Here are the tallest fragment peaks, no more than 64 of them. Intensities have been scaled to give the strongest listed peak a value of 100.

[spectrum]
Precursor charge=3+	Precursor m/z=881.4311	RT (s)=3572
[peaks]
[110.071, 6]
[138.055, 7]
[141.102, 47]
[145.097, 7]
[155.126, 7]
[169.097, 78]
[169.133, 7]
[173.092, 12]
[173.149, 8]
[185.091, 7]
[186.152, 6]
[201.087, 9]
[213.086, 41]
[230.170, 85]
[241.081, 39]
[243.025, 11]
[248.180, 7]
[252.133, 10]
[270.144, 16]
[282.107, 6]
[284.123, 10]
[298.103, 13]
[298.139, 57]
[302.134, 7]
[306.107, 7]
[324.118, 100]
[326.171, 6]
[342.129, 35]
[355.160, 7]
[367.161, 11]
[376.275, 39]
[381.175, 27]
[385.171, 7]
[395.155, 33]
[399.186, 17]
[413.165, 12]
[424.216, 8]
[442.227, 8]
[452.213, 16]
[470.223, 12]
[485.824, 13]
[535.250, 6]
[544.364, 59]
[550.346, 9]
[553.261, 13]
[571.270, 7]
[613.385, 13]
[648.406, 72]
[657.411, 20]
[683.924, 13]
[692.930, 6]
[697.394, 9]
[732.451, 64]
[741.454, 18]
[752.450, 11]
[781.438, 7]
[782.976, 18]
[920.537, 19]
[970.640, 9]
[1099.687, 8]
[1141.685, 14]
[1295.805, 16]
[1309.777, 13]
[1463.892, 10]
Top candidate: (+42.01)-S(+79.97)ETAPAETATPAPVEK(+229.16)S(+79.97)PAK(+229.16)
Confidence in the match: 0.45
Lower-ranked matches: (+42.01)-SET(+79.97)APAETATPAPVEK(+229.16)S(+79.97)PAK(+229.16) (prob. 0.40); (+42.01)-SETAPAET(+79.97)ATPAPVEK(+229.16)S(+79.97)PAK(+229.16) (prob. 0.10)
Too few site-determining ions to place the modification firmly.
Species: Homo sapiens
What each peak is for the leading candidate: cleaved tag at 230.170; b2-H3PO4 at 241.081; internal TAP-H2O at 252.133; internal TAP at 270.144; internal ETA-H2O at 284.123; internal PAE at 298.139; internal ETA at 302.134; internal PVE at 326.171; b3-H3PO4 at 342.129; y1 at 376.275; internal ETAP at 399.186; b4-H3PO4 at 413.165; internal PAETA at 470.223; y5-H3PO4(2+) at 485.824; y3 at 544.364; y6-H3PO4(2+) at 550.346; internal PAETAT at 571.270; y4-H3PO4 at 613.385; y8-H3PO4(2+) at 648.406; y9-H3PO4(2+) at 683.924; y8(2+) at 697.394; y10-H3PO4(2+) at 732.451; y10(2+) at 781.438; y11-H3PO4(2+) at 782.976; y5-H3PO4 at 970.640; y6-H3PO4 at 1099.687; y8-H3PO4 at 1295.805; y10-H3PO4 at 1463.892

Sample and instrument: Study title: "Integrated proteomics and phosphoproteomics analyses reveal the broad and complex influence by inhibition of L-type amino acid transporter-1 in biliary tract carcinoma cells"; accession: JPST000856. Sample: Homo sapiens. Conditions of this sample: strain: HuCCT1; material: biliary tract cancer cells; extract: IMAC phosphopeptide enrichment. Digestion protease: trypsin. Instrument of acquisition: Q Exactive.